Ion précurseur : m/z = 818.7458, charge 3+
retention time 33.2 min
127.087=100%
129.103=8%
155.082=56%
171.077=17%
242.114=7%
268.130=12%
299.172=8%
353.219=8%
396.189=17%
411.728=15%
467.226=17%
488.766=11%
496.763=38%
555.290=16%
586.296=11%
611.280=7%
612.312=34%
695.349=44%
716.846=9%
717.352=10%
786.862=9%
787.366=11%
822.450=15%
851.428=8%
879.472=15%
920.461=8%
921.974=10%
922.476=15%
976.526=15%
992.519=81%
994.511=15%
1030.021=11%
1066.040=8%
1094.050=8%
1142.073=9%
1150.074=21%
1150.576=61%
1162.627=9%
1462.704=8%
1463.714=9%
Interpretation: GPP(ox)GAAGSPGKDGLNGLP(ox)GPIGP(ox)P(ox)GPR, doubtful, 20%; else GPP(ox)GAAGSPGKDGLNGLP(ox)GPIGPP(ox)GP(ox)R, doubtful, 20%; else none of these, tentative, 60%
These differ only in where the modification sits.
Labelled peaks (best match):
127.087	a2
992.519	y10
155.082	b2
496.763	y10^2
612.312	y6
467.226	b6
396.189	b5
171.077	internal P(ox)G
555.290	y5
822.450	y8
879.472	y9
994.511	y21^2
922.476	b21^2 isotope
411.728	y8^2
268.130	b3
921.974	b21^2
1142.073	y25-NH3^2
1162.627	y12
611.280	b8
242.114	internal P(ox)GA

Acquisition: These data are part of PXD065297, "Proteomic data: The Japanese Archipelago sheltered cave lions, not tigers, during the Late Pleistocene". Recorded for this sample: organism: Panthera tigris; material: bone; setting: modern museum specimen; extract: ammonium bicarbonate extraction, trypsin digestion. Cleavage enzyme: trypsin. The mass spectrometer used was Orbitrap Exploris 480, with HCD as the fragmentation method.